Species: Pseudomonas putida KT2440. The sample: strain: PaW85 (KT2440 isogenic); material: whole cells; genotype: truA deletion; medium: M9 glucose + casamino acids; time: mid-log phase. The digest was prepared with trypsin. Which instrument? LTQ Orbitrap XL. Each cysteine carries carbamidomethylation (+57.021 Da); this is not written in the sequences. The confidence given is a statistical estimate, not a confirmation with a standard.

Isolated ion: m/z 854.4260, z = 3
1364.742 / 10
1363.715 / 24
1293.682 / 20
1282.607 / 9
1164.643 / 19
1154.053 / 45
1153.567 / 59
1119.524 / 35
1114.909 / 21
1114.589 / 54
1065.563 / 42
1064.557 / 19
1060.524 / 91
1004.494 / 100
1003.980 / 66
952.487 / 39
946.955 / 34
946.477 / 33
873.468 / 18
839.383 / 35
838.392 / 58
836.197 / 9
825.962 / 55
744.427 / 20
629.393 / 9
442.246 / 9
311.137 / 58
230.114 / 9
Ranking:
1. AALWLDGREPGLYDMQ(+0.98)DVLELR 0.90
Modified residues: deamidation on Q16 | Elemental formula: C114H177N29O36S | Calculated mass: 2560.2632 Da | Precursor error: -2.7 ppm | Intensity explained: 45% | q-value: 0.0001 | Protein's organism: Pseudomonas putida | Order not fixed by the main ion series: A1-L3, G7-L12, V18-R22
Labelled peaks:
629.39  y5
744.43  y6
873.47  y7
1004.49  y8
1119.52  y9
1282.61  y10
946.48  y16²⁺
1003.98  y17²⁺
1060.52  y18²⁺
1153.57  y19²⁺
442.25  b4